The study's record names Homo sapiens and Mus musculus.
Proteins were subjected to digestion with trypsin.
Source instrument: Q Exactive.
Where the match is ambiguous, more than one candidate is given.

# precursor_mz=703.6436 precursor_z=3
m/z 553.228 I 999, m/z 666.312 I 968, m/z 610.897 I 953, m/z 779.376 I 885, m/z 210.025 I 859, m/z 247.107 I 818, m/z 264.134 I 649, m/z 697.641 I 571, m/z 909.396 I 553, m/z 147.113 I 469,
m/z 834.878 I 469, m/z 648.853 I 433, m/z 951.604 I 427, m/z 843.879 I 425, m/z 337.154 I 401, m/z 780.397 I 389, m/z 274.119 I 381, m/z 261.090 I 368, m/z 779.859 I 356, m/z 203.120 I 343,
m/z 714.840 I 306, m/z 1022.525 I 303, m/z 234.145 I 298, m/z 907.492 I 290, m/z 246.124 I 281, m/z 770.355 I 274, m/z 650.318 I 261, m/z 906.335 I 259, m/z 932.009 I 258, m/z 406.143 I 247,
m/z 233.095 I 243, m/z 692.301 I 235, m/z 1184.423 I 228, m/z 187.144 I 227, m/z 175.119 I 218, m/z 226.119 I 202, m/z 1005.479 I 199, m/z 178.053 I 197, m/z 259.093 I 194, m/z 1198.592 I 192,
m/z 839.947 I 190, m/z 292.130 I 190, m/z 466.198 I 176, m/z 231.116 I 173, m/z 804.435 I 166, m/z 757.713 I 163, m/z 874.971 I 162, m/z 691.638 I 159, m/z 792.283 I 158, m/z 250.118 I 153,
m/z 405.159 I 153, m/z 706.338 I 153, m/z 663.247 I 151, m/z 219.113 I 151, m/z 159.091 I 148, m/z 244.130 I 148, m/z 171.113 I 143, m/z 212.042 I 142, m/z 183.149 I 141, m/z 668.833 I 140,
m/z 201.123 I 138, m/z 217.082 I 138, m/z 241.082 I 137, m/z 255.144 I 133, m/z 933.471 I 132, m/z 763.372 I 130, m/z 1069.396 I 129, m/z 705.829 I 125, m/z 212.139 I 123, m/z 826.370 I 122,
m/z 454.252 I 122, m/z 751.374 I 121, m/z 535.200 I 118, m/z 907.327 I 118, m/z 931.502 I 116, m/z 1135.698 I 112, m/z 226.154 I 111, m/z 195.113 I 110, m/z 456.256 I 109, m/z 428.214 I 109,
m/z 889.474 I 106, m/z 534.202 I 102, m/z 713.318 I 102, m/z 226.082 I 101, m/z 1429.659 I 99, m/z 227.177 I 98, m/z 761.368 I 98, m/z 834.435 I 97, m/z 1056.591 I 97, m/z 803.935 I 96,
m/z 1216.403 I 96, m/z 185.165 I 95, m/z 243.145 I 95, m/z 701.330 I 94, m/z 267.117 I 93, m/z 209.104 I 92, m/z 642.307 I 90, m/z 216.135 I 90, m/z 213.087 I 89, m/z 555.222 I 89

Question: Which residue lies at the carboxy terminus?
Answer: K, that is, lysine.

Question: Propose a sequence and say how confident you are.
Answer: QYMEEENYDKIISECSK
Estimated confidence: 0.99

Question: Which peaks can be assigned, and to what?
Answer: 147.113 (y(1)), 234.145 (y(2)), 337.154 (y(3)), 466.198 (y(4)), 553.228 (y(5)), 666.312 (y(6)), 907.492 (y(8)), 454.252 (y(8)++), 1022.525 (y(9)), 650.318 (y(11)++), 714.840 (y(12)++), 843.879 (y(14)++), 909.396 (y(15)++), 292.130 (b(2)), 216.135 (y(2)-H2O), 889.474 (y(8)-H2O), 1005.479 (y(9)-NH3), 705.829 (y(12)-H2O++), 770.355 (y(13)-H2O++), 834.878 (y(14)-H2O++), 274.119 (b(2)-H2O), 405.159 (b(3)-H2O), 406.143 (b(3)-NH3), 534.202 (b(4)-H2O), 663.247 (b(5)-H2O), 792.283 (b(6)-H2O), 906.335 (b(7)-H2O), 907.327 (b(7)-NH3), 1069.396 (b(8)-H2O), 1184.423 (b(9)-H2O), 264.134 (a(2)), 697.641 (prec-H2O+++), 201.123 (internal-IS), 217.082 (internal-SE), 227.177 (internal-II), 233.095 (internal-ME-CO), 241.082 (internal-EE-H2O), 244.130 (internal-DK), 259.093 (internal-EE), 261.090 (internal-ME)

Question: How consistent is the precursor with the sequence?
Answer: Against the calculated m/z of 703.6432, the error is +0.5 ppm.

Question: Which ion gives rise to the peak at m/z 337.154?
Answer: At m/z 337.154: y(3), corresponding to the last 3 residues (CSK), charge 1+.